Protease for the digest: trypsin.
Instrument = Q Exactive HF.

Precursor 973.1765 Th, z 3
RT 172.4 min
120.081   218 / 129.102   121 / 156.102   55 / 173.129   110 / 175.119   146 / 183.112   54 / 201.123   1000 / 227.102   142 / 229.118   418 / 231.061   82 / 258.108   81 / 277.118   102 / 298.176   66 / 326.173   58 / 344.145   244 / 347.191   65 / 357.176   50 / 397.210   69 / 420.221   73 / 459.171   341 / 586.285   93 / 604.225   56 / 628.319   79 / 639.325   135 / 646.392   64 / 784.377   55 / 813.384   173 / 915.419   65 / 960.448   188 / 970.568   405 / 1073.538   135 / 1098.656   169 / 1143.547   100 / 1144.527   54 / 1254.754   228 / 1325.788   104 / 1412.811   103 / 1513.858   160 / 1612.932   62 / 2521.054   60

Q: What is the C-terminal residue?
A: The residue is arginine (R).

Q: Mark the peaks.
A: 175.119 is y1; 420.221 is y4; 646.392 is y6; 970.568 is y9; 1098.656 is y10; 1254.754 is y12; 1325.788 is y13; 1412.811 is y14; 1513.858 is y15; 1612.932 is y16; 229.118 is b2; 344.145 is b3; 459.171 is b4; 201.123 is a2; 231.061 is int DD; 258.108 is int QE; 277.118 is int EF; 357.176 is int DLQ; 120.081 is imm(F)

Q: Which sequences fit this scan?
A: DIDDLQEFESLVTSAGVKPVQIITGSR - secure